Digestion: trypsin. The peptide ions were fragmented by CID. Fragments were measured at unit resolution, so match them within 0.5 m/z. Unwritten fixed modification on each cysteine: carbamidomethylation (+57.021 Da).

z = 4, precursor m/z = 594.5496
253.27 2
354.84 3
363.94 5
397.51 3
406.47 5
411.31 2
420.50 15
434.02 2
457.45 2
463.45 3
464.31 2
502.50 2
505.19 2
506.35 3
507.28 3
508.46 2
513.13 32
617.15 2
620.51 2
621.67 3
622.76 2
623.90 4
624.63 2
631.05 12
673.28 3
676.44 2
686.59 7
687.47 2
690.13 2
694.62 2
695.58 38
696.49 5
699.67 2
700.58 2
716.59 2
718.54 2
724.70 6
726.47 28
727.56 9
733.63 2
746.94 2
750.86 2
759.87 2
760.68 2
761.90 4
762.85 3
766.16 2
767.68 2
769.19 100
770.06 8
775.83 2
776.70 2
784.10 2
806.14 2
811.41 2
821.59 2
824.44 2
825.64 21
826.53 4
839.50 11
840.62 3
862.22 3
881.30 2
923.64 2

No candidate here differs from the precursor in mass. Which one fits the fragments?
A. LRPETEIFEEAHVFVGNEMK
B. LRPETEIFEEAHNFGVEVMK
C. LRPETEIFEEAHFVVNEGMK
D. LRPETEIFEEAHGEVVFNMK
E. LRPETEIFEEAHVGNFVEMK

Choose E, LRPETEIFEEAHVGNFVEMK.

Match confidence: confident
Labelled peaks: 506.35 y4, 824.44 y7, 631.05 y11++, 695.58 y12++, 769.19 y13++, 513.13 y13+++, 825.64 y14++, 726.47 b6, 839.50 b7, 420.50 b7++, 862.22 b15++, 727.56 b6 iso1, 840.62 b7 iso1